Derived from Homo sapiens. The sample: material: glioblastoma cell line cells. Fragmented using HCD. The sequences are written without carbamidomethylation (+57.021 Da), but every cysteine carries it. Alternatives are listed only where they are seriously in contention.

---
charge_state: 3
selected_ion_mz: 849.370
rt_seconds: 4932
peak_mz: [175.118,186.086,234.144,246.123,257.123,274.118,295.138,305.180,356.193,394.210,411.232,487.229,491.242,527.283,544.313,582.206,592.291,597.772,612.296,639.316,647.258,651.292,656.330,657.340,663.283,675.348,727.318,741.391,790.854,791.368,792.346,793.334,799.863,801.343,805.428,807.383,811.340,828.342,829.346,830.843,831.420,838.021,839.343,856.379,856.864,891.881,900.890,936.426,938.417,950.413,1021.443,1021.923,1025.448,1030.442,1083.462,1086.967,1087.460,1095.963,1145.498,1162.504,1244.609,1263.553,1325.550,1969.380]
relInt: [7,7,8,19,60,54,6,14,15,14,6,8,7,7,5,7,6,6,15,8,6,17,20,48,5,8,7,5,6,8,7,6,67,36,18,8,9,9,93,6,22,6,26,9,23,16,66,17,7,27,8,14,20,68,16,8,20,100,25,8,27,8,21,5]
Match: AGQVMCVAQGSGHTHSVGTVCCSR
Confidence in the match: confident
Formula: C99H164N36O35S4 | Calculated mass: 2545.1043 Da | Bonds covered: 13 of 23 | Species: Homo sapiens
Peak annotations:
mz,ion
1095.963,y20(2+)
1030.442,y19(2+)
900.890,y17(2+)
257.123,b3
801.343,y15(2+)
950.413,y18(2+)
839.343,y7
1145.498,y21(2+)
856.864,y16-NH3(2+)
1025.448,y9
1087.460,y20-NH3(2+)
891.881,y17-H2O(2+)
356.193,b4
1021.923,y19-NH3(2+)
856.379,y16-H2O(2+)
1263.553,y11
1162.504,y10
1021.443,y19-H2O(2+)
487.229,b5
1086.967,y20-H2O(2+)
175.118,y1
582.206,y4
186.086,internal GQ
938.417,y8
792.346,y15-H2O(2+)
647.258,b6